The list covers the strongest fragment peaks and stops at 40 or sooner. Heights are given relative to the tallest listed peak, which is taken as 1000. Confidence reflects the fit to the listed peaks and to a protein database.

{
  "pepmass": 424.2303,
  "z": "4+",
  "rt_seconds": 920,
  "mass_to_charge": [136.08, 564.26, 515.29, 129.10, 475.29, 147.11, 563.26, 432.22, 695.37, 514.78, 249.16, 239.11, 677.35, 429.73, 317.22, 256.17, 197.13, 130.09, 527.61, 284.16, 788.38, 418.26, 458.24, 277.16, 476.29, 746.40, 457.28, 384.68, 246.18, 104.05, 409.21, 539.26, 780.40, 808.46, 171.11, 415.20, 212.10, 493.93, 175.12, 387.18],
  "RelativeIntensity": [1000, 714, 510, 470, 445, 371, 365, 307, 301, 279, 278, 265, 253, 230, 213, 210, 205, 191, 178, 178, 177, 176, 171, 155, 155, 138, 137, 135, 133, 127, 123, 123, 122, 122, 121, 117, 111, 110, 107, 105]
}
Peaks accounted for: 147.11: y1; 246.18: y2; 317.22: y3; 418.26: y4; 475.29: y5; 695.37: y7; 808.46: y8; 493.93: y14^3; 527.61: y15^3; 129.10: y1-18; 130.09: y1-17; 457.28: y5-18; 677.35: y7-18; 197.13: b2-18; 136.08: imm. Y
Rank 1: ITHADGKYLGYGTAVK
P(correct): 0.99
Modified residues: none
Theoretical neutral mass: 1692.8835 Da
Error: +5.1 ppm
Intensity explained: 45%
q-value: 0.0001
Protein: Selenium-binding protein (MMP1302, Q6LXP7)
Protein's organism: Methanococcus maripaludis
Order not shown by the fragments: H3-Y8, G10-Y11

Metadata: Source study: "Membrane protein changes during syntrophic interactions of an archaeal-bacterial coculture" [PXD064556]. Species in the dataset: Nitratidesulfovibrio vulgaris str. Hildenborough and Methanococcus maripaludis S2. Experimental condition: treatment: monoculture; material: whole cells; medium: CCMA medium, anaerobic, 37 °C; time: stationary phase. Digestion: trypsin. Recorded with HCD fragmentation (instrument: Orbitrap Exploris 480).